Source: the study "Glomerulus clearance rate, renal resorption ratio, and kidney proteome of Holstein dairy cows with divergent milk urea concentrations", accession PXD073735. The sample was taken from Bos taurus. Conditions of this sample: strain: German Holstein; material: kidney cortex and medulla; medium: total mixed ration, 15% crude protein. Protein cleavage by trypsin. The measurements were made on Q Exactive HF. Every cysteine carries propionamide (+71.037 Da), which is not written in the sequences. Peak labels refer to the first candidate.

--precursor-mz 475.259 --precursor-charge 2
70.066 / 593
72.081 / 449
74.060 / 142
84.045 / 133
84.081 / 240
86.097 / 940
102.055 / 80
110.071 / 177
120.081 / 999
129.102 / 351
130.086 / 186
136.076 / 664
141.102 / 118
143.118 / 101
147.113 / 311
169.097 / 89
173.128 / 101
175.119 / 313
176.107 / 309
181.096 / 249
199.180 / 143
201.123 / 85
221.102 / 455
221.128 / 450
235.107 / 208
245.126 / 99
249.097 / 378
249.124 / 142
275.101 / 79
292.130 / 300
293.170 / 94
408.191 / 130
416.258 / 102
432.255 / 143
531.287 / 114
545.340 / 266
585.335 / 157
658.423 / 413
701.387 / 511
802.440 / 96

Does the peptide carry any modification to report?
No modifications to list.

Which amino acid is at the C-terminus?
Arginine [R].

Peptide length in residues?
Length: 8 residues.

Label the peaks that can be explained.
175.119 is y1 +R, 416.258 is y3 +LQ, 531.287 is y4 +D, 701.387 is y6 +GL, 802.440 is y7 +T, 249.124 is b2 +FT, 221.128 is a2, 74.060 is T immonium, 84.045 is Q-NH3 immonium, 86.097 is L/I immonium, 120.081 is F immonium

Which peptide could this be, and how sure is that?
FTGLDLQR (high, 95%)

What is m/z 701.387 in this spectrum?
The signal at m/z 701.387 corresponds to y6, namely the last 6 residues (GLDLQR), charge 1+.